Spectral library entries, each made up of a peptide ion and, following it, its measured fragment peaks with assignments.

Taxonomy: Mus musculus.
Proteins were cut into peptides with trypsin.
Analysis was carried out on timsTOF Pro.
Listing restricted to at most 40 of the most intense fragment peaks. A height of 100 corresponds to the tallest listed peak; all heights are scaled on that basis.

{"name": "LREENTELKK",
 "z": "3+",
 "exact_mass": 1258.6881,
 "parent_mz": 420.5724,
 "mz": [253.17,275.21,388.30,399.24,415.21,499.33,500.29,512.24,517.34,528.28,545.31,547.31,583.37,585.27,614.33,618.39,625.30,642.33,682.36,699.38,714.42,715.38,725.36,726.35,743.37,827.40,844.43,855.40,872.42,968.47,985.50,1021.48,1111.72,1113.58,1130.60,1131.60,1141.62,1224.66,1242.61,1259.70],
 "h": [8,11,24,20,10,16,47,14,35,87,12,8,8,8,12,28,19,100,17,9,9,20,40,11,30,12,9,16,13,9,10,9,17,18,9,10,8,12,19,17],
 "assignment": ["b_2-NH3","y_2","y_3","b_3","","y_4-H2O","","","y_4","b_4","","","","","a_5","y_5","b_5-NH3","b_5","","","y_6-H2O","a_6","b_6-H2O","b_6-NH3","b_6","","","b_7-NH3","b_7","b_8-NH3","b_8","","","","","","","","",""]}
Estimated confidence: 99%

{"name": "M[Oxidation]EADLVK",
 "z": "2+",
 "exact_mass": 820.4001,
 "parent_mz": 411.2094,
 "mz": [178.08,208.45,249.09,291.17,314.70,326.10,328.20,342.69,379.21,399.15,401.19,407.24,432.21,436.20,439.20,446.26,452.09,457.20,463.15,466.31,474.29,484.25,493.24,512.24,531.22,538.25,540.22,545.33,549.31,562.27,585.31,594.34,612.31,630.29,656.38,674.38,684.36,692.38,965.49,1171.77],
 "h": [11,12,14,14,12,34,11,15,20,78,13,10,14,18,57,16,11,19,53,16,59,53,19,92,12,17,17,100,12,24,18,10,11,12,13,46,54,14,12,11],
 "assignment": ["","","a_2","","","","","","parent-CH4SO^2","b_4-CH4SO","","","","","","","","","b_4","","y_4","","","","","","","y_5","","","","","","","","y_6","","","",""]}
Estimated confidence: 98%